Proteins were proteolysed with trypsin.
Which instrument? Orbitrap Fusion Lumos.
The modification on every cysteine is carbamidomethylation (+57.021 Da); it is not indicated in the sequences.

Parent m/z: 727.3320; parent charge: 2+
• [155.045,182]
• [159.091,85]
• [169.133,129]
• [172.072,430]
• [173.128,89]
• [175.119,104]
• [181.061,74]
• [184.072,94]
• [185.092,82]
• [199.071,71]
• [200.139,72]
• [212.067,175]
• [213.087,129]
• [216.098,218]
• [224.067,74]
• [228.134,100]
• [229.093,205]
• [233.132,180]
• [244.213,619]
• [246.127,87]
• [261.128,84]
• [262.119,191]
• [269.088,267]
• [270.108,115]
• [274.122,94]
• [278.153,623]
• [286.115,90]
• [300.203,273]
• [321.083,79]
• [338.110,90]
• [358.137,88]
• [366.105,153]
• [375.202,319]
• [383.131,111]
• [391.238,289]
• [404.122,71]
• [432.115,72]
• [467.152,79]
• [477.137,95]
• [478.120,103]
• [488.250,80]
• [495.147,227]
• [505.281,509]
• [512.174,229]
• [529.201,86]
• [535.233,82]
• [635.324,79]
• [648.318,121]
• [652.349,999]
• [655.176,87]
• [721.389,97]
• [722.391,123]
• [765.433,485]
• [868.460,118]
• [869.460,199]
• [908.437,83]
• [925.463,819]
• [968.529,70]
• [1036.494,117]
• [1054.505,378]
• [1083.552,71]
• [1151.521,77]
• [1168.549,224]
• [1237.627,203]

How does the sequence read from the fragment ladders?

The precursor, m/z 727.3320 with charge state 2+, has neutral mass 1452.649 Da.

Stepping through the y ions from the C-terminus, beginning from water plus a proton (19.018):
y2 278.153: +259.135 = possibly K + M (order not shown)
y3 391.238: +113.085 = L/I
y4 505.281: +114.043 = N
y5 652.349: +147.068 = F
y6 765.433: +113.084 = L/I
y7 925.463: +160.030 = C(+57.02)
y8 1054.505: +129.042 = E
y9 1168.549: +114.044 = N
Going from the last y ion to the whole peptide (MH+): 285.11 = a gap that this step does not resolve

Take a proton (1.007) as the start and read the b series from the N-terminus:
b2 172.072: +171.065 = possibly G + N (order not shown)
b3 286.115: +114.043 = N
b5 529.201: +243.086 = possibly D + Q, or E + N, or G + W (order not shown)

Together the steps give [171.065]NNECLFNL[259.135], with each open stretch written as its mass. I and L are not distinguished.

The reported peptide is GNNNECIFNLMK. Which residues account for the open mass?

GN accounts for the 171.065 gap (calc. 171.064).
MK accounts for the 259.135 gap (calc. 259.135).
Peptide mass: 1452.649 Da (calculated).

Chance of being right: 0.99
Interpreted peaks:
mz,ion
652.349,y5
925.463,y7
278.153,y2
505.281,y4
765.433,y6
172.072,b2
1054.505,y8
375.202,int. IFN
391.238,y3
269.088,b3-17
512.174,b5-17
1168.549,y9
229.093,int. NN
262.119,int. FN
155.045,b2-17
1036.494,y8-18
383.131,b4-17
228.134,int. NL
274.122,int. CI
286.115,b3
358.137,int. NNE
246.127,int. CI-28
529.201,b5
261.128,y2-17
908.437,y7-17
535.233,int. CIFN
488.250,y4-17
635.324,y5-17
1151.521,y9-17
200.139,int. NL-28
404.122,int. NEC